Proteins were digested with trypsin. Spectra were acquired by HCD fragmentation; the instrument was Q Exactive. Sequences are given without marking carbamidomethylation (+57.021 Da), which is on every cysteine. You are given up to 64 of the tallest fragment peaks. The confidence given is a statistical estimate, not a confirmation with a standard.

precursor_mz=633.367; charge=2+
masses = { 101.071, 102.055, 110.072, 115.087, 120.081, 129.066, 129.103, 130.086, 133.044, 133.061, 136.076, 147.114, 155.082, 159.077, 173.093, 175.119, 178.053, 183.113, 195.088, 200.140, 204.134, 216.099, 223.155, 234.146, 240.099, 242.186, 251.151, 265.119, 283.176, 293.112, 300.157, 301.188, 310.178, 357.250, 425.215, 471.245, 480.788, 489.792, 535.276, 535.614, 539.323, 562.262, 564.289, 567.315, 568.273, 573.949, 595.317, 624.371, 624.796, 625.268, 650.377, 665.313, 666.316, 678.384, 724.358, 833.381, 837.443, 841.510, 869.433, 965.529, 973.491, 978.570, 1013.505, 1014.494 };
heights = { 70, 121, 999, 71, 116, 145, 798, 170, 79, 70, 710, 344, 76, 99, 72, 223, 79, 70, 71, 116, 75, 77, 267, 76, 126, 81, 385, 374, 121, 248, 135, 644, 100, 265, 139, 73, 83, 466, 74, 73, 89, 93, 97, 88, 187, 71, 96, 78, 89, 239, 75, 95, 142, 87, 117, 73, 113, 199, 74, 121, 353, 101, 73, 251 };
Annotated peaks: {"102.055": "E immonium", "110.072": "H immonium", "129.103": "y1-H2O", "130.086": "y1-NH3", "147.114": "y1", "204.134": "y2", "283.176": "y3-H2O", "300.157": "internal-GIE", "301.188": "y3", "425.215": "b4", "480.788": "y9-H2O++", "489.792": "y9++", "539.323": "y10++", "595.317": "b6", "724.358": "b7", "837.443": "b8", "841.510": "y8", "965.529": "b9", "978.570": "y9"}
Putative peptide: STVHGIELKPGK (0.99)
Modifications: none
Monoisotopic mass: 1264.7139 Da
Backbone bonds with an ion: 9 of 11